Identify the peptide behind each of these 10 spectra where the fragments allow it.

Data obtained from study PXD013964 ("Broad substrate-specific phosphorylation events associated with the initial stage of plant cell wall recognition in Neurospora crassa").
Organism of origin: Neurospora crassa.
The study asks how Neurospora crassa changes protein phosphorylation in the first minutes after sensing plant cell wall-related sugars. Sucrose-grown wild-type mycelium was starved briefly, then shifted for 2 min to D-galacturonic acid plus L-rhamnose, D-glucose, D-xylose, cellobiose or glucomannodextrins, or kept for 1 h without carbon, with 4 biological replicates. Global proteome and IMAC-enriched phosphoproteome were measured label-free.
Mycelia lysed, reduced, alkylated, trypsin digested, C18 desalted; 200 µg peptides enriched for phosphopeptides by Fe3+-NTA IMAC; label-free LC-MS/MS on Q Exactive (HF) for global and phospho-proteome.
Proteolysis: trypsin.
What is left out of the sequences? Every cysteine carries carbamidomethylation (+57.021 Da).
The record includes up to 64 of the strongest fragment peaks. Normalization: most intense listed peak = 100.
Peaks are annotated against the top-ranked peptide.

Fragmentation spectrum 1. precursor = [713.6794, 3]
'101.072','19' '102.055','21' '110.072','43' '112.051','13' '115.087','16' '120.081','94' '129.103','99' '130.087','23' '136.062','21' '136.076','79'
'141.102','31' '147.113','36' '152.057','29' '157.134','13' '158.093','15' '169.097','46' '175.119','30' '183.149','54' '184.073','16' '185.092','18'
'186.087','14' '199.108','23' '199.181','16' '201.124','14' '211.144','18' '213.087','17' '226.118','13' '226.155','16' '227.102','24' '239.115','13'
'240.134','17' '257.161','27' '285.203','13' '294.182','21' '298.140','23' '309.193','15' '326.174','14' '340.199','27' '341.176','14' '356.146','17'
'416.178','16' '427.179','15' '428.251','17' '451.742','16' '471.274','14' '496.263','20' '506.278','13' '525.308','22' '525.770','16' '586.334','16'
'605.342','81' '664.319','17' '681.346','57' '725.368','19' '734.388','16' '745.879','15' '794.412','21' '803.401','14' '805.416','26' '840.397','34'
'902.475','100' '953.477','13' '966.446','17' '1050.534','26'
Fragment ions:
mz,ion
147.11,y1
294.18,y2
496.26,y4
725.37,y6
840.40,y7
953.48,y8
1050.53,y9
525.77,y9++
257.16,b2
129.10,y1-H2O
130.09,y1-NH3
240.13,b2-NH3
120.08,b2-H2O++
340.20,b3-H3PO4
298.14,internal EAP
326.17,internal PID
356.15,internal PEE
416.18,internal DTQA
101.07,Imm-Q
102.06,Imm-E
Sequences that fit:
1. KQT[Phospho]PKPEEAPIDTQAMFK (prob. 99%)

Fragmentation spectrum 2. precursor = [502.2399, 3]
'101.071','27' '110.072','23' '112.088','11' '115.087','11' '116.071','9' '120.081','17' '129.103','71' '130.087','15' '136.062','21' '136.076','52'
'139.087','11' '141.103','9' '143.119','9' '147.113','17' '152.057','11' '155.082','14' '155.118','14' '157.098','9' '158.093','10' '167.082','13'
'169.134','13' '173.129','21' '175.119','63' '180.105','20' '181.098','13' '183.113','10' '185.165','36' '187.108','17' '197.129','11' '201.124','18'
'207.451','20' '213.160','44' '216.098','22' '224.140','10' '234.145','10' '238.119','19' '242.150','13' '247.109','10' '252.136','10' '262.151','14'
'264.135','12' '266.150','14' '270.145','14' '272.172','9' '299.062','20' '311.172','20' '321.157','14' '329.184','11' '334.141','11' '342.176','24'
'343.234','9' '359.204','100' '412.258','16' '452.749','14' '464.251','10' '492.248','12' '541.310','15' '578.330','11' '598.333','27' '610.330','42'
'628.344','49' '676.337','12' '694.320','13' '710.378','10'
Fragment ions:
mz,ion
175.12,y1
262.15,y2
359.20,y3
180.11,y3++
201.12,b2
329.18,b3
492.25,b4
158.09,y1-NH3
342.18,y3-NH3
541.31,y5-H3PO4
628.34,y6-H3PO4
183.11,b2-H2O
311.17,b3-H2O
173.13,a2
464.25,a4
101.07,Imm-Q
112.09,Imm-R-NH3
136.08,Imm-Y
Sequences that fit:
1. LSQYSTVSS[Phospho]IPSR (prob. 80%)
2. LSQYSTVS[Phospho]SIPSR (prob. 15%)

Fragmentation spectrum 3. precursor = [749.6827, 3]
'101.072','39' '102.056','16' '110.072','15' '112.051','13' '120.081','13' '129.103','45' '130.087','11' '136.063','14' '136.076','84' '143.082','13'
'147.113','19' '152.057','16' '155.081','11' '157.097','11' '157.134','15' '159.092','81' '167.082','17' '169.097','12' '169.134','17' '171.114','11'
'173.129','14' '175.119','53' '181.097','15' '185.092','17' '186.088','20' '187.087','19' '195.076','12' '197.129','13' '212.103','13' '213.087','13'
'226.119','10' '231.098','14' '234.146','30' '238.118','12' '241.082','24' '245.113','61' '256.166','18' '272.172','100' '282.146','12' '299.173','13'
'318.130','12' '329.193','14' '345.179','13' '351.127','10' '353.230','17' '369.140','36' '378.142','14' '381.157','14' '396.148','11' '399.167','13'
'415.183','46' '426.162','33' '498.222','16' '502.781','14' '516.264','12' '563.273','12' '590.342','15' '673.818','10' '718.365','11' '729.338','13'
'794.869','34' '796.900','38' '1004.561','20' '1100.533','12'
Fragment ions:
mz,ion
147.11,y1
234.15,y2
563.27,y5
129.10,y1-H2O
130.09,y1-NH3
345.18,y3-H2O
796.90,y15-H3PO4++
241.08,b2-H2O
369.14,b3-H2O
426.16,b4-H2O
102.06,a1
231.10,a2
101.07,Imm-Q
Sequences that fit:
1. EEQGLPVRPAS[Phospho]PVEDAEESK (prob. 60%)

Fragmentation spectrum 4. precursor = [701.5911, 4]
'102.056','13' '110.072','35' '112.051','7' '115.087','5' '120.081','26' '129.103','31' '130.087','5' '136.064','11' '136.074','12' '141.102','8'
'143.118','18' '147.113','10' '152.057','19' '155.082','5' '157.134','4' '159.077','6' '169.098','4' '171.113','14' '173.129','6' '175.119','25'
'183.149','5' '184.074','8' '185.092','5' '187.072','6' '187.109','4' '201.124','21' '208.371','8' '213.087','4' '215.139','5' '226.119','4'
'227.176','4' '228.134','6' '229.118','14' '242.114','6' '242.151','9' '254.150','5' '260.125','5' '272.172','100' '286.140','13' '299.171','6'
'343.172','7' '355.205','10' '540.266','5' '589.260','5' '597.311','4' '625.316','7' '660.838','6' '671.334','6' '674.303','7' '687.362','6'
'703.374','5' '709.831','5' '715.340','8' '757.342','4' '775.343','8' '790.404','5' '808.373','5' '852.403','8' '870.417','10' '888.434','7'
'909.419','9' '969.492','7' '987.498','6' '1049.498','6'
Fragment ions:
mz,ion
175.12,y1
272.17,y2
589.26,y11++
674.30,y13++
709.83,y14++
715.34,y21+++
159.08,b2
260.13,b3
775.34,b8
888.43,b9
987.50,b10
355.21,y3-H3PO4
286.14,y5-H3PO4++
852.40,y8-H3PO4
909.42,y9-H3PO4
540.27,y11-H3PO4++
625.32,y13-H3PO4++
660.84,y14-H3PO4++
242.11,b3-H2O
757.34,b8-H2O
870.42,b9-H2O
969.49,b10-H2O
143.12,internal GI-CO
171.11,internal GI
187.07,internal GE
201.12,internal DL-CO
215.14,internal TL
228.13,internal GLG
229.12,internal DL
242.15,internal GIA
299.17,internal GIAG
102.06,Imm-E
110.07,Imm-H
Sequences that fit:
1. TGTLTGEDLVVEGIAGLGLGHSGTDT[Phospho]PR (prob. 90%)
2. TGTLTGEDLVVEGIAGLGLGHS[Phospho]GTDTPR (prob. 5%)

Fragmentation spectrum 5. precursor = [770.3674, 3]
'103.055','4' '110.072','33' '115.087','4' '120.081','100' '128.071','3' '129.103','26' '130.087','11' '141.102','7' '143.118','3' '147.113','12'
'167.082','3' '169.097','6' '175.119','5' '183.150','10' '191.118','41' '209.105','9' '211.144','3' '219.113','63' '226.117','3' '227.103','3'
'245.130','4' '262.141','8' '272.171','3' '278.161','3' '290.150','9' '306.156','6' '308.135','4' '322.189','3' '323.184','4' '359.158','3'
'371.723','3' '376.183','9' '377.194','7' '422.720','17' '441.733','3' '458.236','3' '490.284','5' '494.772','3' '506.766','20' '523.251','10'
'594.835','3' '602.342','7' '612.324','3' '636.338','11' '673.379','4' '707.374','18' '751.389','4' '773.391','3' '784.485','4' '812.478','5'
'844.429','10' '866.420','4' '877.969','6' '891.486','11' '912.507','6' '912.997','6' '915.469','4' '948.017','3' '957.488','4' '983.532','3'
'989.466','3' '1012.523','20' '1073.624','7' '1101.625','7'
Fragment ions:
mz,ion
147.11,y1
262.14,y2
376.18,y3
523.25,y4
636.34,y5
707.37,y6
844.43,y7
422.72,y7++
915.47,y8
458.24,y8++
1012.52,y9
506.77,y9++
219.11,b2
290.15,b3
129.10,y1-H2O
130.09,y1-NH3
359.16,y3-NH3
612.32,b6-H3PO4
989.47,b9-H3PO4
191.12,a2
141.10,internal AP-CO
169.10,internal AP
183.15,internal PL-CO
209.11,internal AH
211.14,internal PL
306.16,internal PAH
322.19,internal HAL
377.19,internal PAHA
110.07,Imm-H
120.08,Imm-F
Sequences that fit:
1. FAAPS[Phospho]RPLS[Phospho]PLPAHALFNDK (prob. 99%)

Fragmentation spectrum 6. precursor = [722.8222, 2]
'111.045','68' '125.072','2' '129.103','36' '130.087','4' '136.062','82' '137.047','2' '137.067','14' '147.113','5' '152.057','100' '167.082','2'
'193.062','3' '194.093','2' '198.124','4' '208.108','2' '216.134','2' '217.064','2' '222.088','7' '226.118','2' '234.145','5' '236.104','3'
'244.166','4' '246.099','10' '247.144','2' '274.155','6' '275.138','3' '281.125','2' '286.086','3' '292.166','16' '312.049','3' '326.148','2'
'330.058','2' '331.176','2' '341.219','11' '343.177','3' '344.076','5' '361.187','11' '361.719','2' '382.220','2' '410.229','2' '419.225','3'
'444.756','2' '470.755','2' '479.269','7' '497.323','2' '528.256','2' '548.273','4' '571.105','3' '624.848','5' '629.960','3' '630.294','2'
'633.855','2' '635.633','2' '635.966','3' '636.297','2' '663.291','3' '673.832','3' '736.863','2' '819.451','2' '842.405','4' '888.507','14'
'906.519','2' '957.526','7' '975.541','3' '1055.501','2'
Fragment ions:
mz,ion
147.11,y1
244.17,y2
341.22,y3
497.32,y4
361.72,y6++
292.17,b2
129.10,y1-H2O
130.09,y1-NH3
888.51,y8-H3PO4
444.76,y8-H3PO4++
1055.50,y9-H3PO4
528.26,y9-H3PO4++
274.16,b2-H2O
275.14,b2-NH3
361.19,b3-H3PO4
673.83,precursor-H3PO4++
Sequences that fit:
1. YKS[Phospho]PS[Phospho]PQRPPK (prob. 99%)

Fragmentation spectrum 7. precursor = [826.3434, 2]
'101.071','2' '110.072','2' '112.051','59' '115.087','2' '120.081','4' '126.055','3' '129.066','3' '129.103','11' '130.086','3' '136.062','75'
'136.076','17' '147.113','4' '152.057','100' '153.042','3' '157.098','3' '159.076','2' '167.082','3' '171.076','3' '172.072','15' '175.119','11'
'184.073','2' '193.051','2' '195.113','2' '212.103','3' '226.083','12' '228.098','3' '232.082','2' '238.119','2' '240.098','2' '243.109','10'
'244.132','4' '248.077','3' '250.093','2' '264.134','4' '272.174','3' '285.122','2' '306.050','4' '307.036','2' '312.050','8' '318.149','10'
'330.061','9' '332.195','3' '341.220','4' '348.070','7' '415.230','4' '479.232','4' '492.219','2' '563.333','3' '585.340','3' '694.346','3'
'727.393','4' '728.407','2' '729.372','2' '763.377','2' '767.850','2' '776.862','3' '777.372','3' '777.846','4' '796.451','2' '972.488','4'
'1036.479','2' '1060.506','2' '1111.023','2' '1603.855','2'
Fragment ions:
mz,ion
147.11,y1
332.20,y3
479.23,y4
763.38,y7
172.07,b2
243.11,b3
129.10,y1-H2O
130.09,y1-NH3
415.23,y4-CH4SO
585.34,y6-CH4SO
226.08,b3-NH3
101.07,Imm-Q
120.08,Imm-F
Sequences that fit:
1. NGASTSGS[Phospho]FNGIM[Oxidation]GQK (prob. 40%)
2. NGASTS[Phospho]GSFNGIM[Oxidation]GQK (prob. 20%)
3. NGAST[Phospho]SGSFNGIM[Oxidation]GQK (prob. 15%)
4. NGAS[Phospho]TSGSFNGIM[Oxidation]GQK (prob. 10%)

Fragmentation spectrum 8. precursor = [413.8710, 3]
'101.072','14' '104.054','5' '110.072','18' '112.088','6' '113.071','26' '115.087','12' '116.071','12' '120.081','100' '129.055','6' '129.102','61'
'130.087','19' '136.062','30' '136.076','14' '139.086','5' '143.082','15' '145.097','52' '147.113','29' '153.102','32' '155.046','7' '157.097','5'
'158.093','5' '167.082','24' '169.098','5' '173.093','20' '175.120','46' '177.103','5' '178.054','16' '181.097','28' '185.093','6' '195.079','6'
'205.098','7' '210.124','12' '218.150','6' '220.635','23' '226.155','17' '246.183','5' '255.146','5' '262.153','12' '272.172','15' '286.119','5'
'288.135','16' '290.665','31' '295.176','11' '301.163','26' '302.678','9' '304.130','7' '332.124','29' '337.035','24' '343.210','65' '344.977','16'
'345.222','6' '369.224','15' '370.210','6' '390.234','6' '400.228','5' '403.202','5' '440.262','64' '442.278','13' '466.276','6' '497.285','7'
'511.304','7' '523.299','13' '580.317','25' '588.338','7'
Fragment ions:
mz,ion
147.11,y1
218.15,y2
145.10,y3++
390.23,y4
588.34,y6
173.09,b2
129.10,y1-H2O
130.09,y1-NH3
Sequences that fit:
1. TASPKS[Phospho]PTTAAK (prob. 45%)
2. TAS[Phospho]PKSPTTAAK (prob. 40%)

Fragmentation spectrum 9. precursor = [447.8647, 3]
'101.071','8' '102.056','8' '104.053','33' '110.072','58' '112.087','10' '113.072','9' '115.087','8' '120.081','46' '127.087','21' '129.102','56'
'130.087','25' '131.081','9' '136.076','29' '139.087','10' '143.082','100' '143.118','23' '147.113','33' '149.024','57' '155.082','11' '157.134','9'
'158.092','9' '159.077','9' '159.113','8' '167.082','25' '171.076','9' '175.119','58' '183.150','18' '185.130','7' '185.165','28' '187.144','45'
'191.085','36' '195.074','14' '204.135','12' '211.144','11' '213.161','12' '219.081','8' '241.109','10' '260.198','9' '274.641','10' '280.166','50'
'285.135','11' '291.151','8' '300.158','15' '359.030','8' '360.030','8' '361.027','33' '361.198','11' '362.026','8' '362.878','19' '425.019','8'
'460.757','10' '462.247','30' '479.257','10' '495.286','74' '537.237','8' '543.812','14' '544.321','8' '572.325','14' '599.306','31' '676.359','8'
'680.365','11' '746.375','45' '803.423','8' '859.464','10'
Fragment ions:
mz,ion
175.12,y1
361.20,y2
462.25,y3
599.31,y4
300.16,y4++
746.38,y5
859.46,y6
219.08,b2
158.09,y1-NH3
291.15,y4-H2O++
191.09,a2
104.05,Imm-M
110.07,Imm-H
112.09,Imm-R-NH3
120.08,Imm-F
Sequences that fit:
1. SMS[Phospho]PLFHTWR (prob. 90%)
2. S[Phospho]MSPLFHTWR (prob. 5%)

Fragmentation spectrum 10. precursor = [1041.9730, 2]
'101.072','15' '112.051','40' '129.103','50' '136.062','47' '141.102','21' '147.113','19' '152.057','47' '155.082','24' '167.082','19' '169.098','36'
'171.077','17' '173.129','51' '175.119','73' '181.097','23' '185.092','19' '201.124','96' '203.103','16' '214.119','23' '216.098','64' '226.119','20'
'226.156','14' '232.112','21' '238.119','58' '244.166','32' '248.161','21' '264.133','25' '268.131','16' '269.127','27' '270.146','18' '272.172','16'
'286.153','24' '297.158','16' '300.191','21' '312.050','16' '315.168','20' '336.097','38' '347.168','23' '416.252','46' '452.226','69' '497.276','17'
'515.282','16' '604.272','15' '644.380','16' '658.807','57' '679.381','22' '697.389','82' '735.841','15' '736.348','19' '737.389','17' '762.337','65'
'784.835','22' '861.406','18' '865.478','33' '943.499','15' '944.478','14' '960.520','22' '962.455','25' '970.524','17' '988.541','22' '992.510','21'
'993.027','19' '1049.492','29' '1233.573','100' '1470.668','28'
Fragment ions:
mz,ion
175.12,y1
347.17,y3
604.27,y5
762.34,y7
861.41,y8
962.46,y9
1049.49,y10
1233.57,y12
784.84,y15++
201.12,b2
300.19,b3
515.28,b5
658.81,y13-H3PO4++
735.84,y15-H3PO4++
497.28,b5-H2O
173.13,a2
297.16,internal VNT-H2O
315.17,internal VNT
336.10,internal PGT[Phospho]
101.07,Imm-Q
736.35,y15-H3PO4++ M+1
Sequences that fit:
1. SLVNTPGT[Phospho]PSSTVSAQEGDR (prob. 99%)